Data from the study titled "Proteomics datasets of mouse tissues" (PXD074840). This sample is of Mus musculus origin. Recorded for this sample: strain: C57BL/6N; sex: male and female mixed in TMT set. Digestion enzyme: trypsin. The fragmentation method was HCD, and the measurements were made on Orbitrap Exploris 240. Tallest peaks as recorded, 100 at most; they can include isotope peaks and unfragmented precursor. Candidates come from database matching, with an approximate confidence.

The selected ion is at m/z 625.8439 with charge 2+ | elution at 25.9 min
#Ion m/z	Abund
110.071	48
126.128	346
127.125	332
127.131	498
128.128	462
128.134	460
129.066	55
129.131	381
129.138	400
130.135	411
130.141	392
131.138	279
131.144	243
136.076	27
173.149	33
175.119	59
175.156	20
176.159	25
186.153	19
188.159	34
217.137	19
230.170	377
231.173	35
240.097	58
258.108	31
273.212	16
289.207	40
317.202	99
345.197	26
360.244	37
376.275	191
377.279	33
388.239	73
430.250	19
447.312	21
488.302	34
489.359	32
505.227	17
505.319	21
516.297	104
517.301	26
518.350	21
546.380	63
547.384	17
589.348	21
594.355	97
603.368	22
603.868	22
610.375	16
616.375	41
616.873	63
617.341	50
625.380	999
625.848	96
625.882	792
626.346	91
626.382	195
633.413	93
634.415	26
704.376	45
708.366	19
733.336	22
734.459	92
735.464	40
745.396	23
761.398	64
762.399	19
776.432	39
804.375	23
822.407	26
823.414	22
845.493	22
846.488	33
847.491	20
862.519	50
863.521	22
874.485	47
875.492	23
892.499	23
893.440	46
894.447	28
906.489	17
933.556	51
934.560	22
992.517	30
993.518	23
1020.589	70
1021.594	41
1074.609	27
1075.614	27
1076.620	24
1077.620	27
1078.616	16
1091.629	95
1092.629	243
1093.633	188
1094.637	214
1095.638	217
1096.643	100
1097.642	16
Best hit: [TMT6plex]-DC[Carbamidomethyl]VEAAK[TMT6plex]
Reliability: fairly confident, 90%
Modified residues: a TMT 6/10/11-plex tag on the N-terminus, carbamidomethylation on C2 and a TMT 6/10/11-plex tag on K7 | Theoretical neutral mass: 1249.6742 Da | Mass error: -0.8 ppm | Matched intensity: 49% | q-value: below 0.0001 | Protein: Vigilin (Hdlbp, Q8VDJ3) | Organism: Mus musculus
Peak annotations:
126.128	tag reporter
127.125	tag reporter
127.131	tag reporter
128.128	tag reporter
128.134	tag reporter
129.131	tag reporter
129.138	tag reporter
130.135	tag reporter
130.141	tag reporter
131.138	tag reporter
131.144	tag reporter
230.170	tag ion
231.173	tag ion iso1
317.202	a1
345.197	b1
376.275	y1
377.279	y1 iso1
447.312	y2
505.227	b2
518.350	y3
625.848	p 2+
626.346	p 2+ iso1
733.336	b4
804.375	b5
906.489	y6